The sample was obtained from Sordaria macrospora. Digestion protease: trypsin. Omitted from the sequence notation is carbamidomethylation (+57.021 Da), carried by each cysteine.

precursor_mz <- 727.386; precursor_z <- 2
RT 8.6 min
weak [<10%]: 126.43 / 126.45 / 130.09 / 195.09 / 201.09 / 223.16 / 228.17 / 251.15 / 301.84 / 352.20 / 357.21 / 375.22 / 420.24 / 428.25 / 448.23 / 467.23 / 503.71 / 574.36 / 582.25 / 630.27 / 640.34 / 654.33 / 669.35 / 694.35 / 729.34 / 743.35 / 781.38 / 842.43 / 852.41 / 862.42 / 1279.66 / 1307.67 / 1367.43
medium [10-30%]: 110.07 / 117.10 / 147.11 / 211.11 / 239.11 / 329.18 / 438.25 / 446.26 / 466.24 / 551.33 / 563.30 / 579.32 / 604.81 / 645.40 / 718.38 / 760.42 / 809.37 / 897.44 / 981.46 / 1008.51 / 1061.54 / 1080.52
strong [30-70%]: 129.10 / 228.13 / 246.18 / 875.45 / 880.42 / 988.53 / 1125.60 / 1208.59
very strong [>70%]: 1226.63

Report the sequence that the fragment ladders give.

The 2+ precursor ion, m/z 727.386, has neutral mass 1452.757 Da.

From the C-terminus, the y series, with water plus one proton (19.018) as its origin:
y1 147.11: +128.09 = K
y2 246.18: +99.07 = V
y3 375.22: +129.04 = E
y4 446.26: +71.04 = A
y5 574.36: +128.10 = K
y6 645.40: +71.04 = A
y7 760.42: +115.02 = D
y8 875.45: +115.03 = D
y9 988.53: +113.08 = L/I
y10 1125.60: +137.07 = H
y11 1226.63: +101.03 = T
From the last y ion to the intact peptide (MH+): 227.13 = a gap that could be A + R, or L/I + N, or Q + V

b ions read from the N-terminal end; the starting point is a proton (1.007):
b2 228.13: +227.12 = a gap that could be A + R, or L/I + N, or Q + V
b3 329.18: +101.05 = T
b4 466.24: +137.06 = H
b5 579.32: +113.08 = L/I
b6 694.35: +115.03 = D
b7 809.37: +115.02 = D
b8 880.42: +71.05 = A
b9 1008.51: +128.09 = K
b11 1208.59: +200.08 = a gap that could be A + E
b12 1307.67: +99.08 = V
Last b -> MH+ - H2O (whole peptide): 128.08 = K

Result: [gap 227.12]THLDDAKAEVK, incomplete where a mass is shown. Each L may be isoleucine.

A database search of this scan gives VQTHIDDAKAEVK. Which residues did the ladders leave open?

The gap of 227.12 is VQ, calculated 227.127.
The whole peptide comes to 1452.757 Da, against 1452.757 measured.

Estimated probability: 99%
Marked peaks: imm H = 110.07; y1-H2O = 129.10; y1-NH3 = 130.09; y1 = 147.11; internal-AE = 201.09; b2-NH3 = 211.11; internal-HI-CO = 223.16; b2 = 228.13; y2-H2O = 228.17; internal-TH = 239.11; y2 = 246.18; internal-HI = 251.15; b3 = 329.18; internal-THI = 352.20; y3-H2O = 357.21; y3 = 375.22; y4-H2O = 428.25; a4 = 438.25; y4 = 446.26; b4-H2O = 448.23; b4 = 466.24; a5 = 551.33; y10^2+ = 563.30; y5 = 574.36; b5 = 579.32; b11^2+ = 604.81; y6 = 645.40; b12^2+ = 654.33; y12-NH3^2+ = 669.35; b6 = 694.35; parent-H2O^2+ = 718.38; y7 = 760.42; b7 = 809.37; b8-H2O = 862.42; y8 = 875.45; b8 = 880.42; y9 = 988.53; b9 = 1008.51; b10-H2O = 1061.54; y10 = 1125.60; b11 = 1208.59; y11 = 1226.63; a12 = 1279.66; b12 = 1307.67